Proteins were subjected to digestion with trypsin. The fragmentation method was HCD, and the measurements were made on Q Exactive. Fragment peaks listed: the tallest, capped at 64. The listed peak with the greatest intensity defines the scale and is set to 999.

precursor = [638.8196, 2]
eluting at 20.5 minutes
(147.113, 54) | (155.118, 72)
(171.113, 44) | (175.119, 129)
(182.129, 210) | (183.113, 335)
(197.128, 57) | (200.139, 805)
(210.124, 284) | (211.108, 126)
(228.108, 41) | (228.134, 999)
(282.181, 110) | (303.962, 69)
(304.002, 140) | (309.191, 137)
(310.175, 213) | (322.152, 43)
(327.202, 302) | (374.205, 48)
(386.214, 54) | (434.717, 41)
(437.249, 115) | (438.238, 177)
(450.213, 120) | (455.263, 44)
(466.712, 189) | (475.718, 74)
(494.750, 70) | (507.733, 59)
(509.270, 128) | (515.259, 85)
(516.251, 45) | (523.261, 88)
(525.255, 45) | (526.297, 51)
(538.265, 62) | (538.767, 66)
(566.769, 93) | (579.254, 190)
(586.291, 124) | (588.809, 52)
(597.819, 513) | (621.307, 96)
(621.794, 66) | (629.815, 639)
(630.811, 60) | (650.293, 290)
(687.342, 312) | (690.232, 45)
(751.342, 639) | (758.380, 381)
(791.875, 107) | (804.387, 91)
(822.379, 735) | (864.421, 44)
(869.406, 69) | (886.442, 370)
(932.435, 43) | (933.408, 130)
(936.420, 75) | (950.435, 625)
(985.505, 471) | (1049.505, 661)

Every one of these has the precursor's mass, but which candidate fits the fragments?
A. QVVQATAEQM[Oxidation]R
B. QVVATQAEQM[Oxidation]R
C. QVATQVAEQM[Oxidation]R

Option A: QVVQATAEQM[Oxidation]R. Matched b and y ion counts: 15 for A, 11 for B and 8 for C.

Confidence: 0.99
What each peak is:
175.119: y1
200.139: a2
210.124: b2-H2O
211.108: b2-NH3
228.134: b2
309.191: b3-H2O
310.175: b3-NH3
322.152: y2
327.202: b3
386.214: y3-CH4SO
437.249: b4-H2O
438.238: b4-NH3
450.213: y3
455.263: b4
466.712: y8-H2O(2+)
475.718: y8(2+)
509.270: b5-NH3
515.259: y4-CH4SO
516.251: y9-H2O(2+)
525.255: y9(2+)
526.297: b5
579.254: y4
586.291: y5-CH4SO
629.815: precursor-H2O(2+)
650.293: y5
687.342: y6-CH4SO
751.342: y6
758.380: y7-CH4SO
822.379: y7
886.442: y8-CH4SO
933.408: y8-NH3
950.435: y8
985.505: y9-CH4SO
1049.505: y9